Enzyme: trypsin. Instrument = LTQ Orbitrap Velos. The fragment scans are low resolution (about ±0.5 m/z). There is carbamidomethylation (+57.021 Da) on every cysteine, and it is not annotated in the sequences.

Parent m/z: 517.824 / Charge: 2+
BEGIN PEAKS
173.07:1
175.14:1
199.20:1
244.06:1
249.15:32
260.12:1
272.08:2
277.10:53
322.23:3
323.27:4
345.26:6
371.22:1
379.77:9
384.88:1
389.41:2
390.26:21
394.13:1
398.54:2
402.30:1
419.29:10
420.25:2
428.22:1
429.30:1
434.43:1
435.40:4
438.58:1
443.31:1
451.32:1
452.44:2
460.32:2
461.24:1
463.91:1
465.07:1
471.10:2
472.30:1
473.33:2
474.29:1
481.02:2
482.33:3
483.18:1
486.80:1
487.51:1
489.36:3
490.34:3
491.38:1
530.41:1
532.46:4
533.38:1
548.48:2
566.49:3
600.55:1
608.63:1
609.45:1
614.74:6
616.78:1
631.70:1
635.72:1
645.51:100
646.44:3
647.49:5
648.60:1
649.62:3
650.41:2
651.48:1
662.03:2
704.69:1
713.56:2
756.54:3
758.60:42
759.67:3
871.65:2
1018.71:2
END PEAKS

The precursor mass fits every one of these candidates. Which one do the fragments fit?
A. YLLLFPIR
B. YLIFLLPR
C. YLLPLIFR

Choose C, YLLPLIFR. Matching the b and y ions to the spectrum gives 11 for A, 11 for B and 14 for C.

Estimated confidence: confident
Ion assignments: 249.15 = a2 | 277.10 = b2 | 322.23 = y2 | 323.27 = y5^2 | 379.77 = y6^2 | 390.26 = b3 | 435.40 = y3 | 548.48 = y4 | 645.51 = y5 | 646.44 = y5 13C | 713.56 = b6 | 758.60 = y6 | 759.67 = y6 13C